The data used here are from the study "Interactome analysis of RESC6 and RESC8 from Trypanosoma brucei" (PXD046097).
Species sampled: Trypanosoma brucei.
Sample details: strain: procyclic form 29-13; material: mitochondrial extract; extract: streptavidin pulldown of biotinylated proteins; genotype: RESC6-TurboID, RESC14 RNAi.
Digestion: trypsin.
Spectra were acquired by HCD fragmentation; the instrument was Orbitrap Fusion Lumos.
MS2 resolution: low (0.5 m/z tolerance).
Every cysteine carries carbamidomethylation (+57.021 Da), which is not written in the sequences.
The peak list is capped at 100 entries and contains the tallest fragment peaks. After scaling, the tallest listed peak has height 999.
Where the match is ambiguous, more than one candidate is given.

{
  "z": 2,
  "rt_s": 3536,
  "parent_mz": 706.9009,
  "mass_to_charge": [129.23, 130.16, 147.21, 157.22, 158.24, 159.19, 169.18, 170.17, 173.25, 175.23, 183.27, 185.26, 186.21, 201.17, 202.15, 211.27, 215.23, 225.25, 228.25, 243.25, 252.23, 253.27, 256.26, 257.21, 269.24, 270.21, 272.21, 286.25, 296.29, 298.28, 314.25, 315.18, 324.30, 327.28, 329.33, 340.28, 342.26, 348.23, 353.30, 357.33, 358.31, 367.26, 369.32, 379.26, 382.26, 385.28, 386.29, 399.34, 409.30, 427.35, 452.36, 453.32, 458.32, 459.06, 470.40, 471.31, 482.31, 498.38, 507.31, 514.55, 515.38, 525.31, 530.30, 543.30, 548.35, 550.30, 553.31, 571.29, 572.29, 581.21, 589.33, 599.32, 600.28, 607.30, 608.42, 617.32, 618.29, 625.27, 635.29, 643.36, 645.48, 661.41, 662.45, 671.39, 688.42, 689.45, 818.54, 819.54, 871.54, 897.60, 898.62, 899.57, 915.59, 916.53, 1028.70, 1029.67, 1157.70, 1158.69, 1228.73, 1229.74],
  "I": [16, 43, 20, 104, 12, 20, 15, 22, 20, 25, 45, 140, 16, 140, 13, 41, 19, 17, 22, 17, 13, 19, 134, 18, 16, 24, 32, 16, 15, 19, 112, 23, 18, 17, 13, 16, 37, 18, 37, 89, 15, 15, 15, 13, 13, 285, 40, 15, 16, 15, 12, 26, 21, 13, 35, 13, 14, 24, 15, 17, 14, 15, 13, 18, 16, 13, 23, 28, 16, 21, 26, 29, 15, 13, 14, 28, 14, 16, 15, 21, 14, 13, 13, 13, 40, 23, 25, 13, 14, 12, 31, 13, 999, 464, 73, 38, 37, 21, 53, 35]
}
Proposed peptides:
#1 AIAEIPLPTQFGR (prob. 99%)
Modified residues: none
Elemental formula: C65H105N17O18
Mass error: +3.5 ppm
Matched intensity: 64%
Cleavages seen: 7 of 12
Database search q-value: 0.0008
Source protein: REH2 DRSM domain-containing protein (Tb03.26J7.370, Q580M1)
Fragment matches: 915.59 = y_8+, 916.53 = y_8+ isotope, 385.28 = b_4+, 185.26 = b_2+, 256.26 = b_3+, 157.22 = a_2+ or y_1-H2O+, 357.33 = a_4+, 1028.70 = y_9+, 1228.73 = y_11+, 688.42 = y_6-NH3+, 386.29 = b_4+ isotope, 1029.67 = y_9+ isotope, 353.30 = y_6++, 1157.70 = y_10+, 470.40 = a_5+, 1229.74 = y_11+ isotope, 898.62 = y_8-NH3+, 818.54 = y_7+, 175.23 = y_1+, 498.38 = b_5+, 689.45 = y_6-NH3+ isotope, 228.25 = a_3+, 458.32 = y_8++, 1158.69 = y_10+ isotope, 899.57 = y_8-NH3+ isotope, 819.54 = y_7+ isotope